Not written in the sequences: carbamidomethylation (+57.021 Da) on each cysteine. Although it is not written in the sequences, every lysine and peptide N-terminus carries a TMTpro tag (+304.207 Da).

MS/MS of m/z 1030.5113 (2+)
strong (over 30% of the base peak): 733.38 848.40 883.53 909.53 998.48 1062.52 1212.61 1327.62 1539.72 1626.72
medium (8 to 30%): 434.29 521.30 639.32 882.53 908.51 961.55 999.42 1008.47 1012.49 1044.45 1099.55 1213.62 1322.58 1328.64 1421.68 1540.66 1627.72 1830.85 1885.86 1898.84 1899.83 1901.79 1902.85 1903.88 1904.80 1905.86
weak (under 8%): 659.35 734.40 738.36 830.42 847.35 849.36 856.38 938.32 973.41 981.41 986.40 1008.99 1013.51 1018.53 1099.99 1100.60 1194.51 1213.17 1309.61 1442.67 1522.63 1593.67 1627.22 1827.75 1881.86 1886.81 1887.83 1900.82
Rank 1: ESPDDLTPYVTAYER
Match confidence: very high
Modified residues: only the fixed ones
Elemental formula: C85[13C]7H139N19[15N]2O32
Mass error: +0.5 ppm
Source protein: Transcriptional regulator (KY5_4028, A0A291QC15)
Location: 31-45
Taxon: Streptomyces formicae
Precursor neutral mass: 2059.008 Da
Peak identities: 434.29 b1; 521.30 b2; 639.32 y5; 733.38 b4; 734.40 b4 isotope; 738.36 y6; 830.42 b5-H2O; 848.40 b5; 849.36 b5 isotope; 961.55 b6; 981.41 y8-NH3; 998.48 y8; 999.42 y8 isotope; 1044.45 b7-H2O; 1062.52 b7; 1099.55 y9; 1194.51 y10-H2O; 1212.61 y10; 1309.61 y11-H2O; 1322.58 b9; 1327.62 y11; 1328.64 y11 isotope; 1421.68 b10; 1442.67 y12; 1539.72 y13; 1540.66 y13 isotope; 1593.67 b12; 1626.72 y14; 1885.86 b14; 1886.81 b14 isotope

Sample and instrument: organism=Streptomyces formicae. The digesting enzyme was trypsin. Instrument used: Orbitrap Eclipse. Fragmentation used: CID. Expect fragment mass errors of up to 0.5 m/z.